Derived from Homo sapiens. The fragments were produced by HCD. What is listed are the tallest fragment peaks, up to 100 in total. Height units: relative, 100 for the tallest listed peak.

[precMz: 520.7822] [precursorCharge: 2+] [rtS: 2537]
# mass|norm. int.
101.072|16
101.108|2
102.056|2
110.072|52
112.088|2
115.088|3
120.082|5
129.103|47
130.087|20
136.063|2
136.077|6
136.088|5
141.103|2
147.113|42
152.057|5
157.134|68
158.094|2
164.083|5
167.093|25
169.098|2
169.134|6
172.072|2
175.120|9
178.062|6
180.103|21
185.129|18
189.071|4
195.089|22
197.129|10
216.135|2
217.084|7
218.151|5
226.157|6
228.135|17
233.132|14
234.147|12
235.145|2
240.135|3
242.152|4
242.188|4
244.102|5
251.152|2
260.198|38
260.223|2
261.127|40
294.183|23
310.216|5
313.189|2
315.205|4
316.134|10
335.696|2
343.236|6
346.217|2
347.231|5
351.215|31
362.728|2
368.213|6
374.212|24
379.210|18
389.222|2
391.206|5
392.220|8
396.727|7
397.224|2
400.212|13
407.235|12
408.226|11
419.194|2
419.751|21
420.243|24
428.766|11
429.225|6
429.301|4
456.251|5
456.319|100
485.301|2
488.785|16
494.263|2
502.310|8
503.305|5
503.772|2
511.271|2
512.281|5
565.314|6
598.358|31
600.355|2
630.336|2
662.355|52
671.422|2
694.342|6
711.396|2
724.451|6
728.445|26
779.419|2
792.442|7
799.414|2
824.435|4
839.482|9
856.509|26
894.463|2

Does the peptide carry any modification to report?
Yes, it has oxidation on M7.

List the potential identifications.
{"ALGHPAM[Oxidation]LSK": "very high, 99%"}

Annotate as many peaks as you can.
101.108 imm(K) | 110.072 imm(H) | 129.103 y1-H2O | 130.087 y1-NH3 | 147.113 y1 | 157.134 a2 | 185.129 b2 | 216.135 y2-H2O | 234.147 y2 | 242.152 b3 | 316.134 internal PAM[Oxidation] | 347.231 y3 | 351.215 a4 | 368.213 y7-CH4SO^2+ | 379.210 b4 | 391.206 y7-H2O^2+ | 400.212 y7^2+ | 419.194 internal AM[Oxidation]LS | 488.785 precursor-CH4SO^2+ | 494.263 y4 | 598.358 y6-CH4SO | 630.336 b7-CH4SO | 662.355 y6 | 694.342 b7 | 792.442 y8-CH4SO | 799.414 y7 | 894.463 b9
Likely also present: AIQGSLRPAK, 2+, precursor 520.82. Ions: 218.151 y2 | 313.189 b3 | 315.205 y3 | 671.422 y6 | 728.445 y7 | 856.509 y8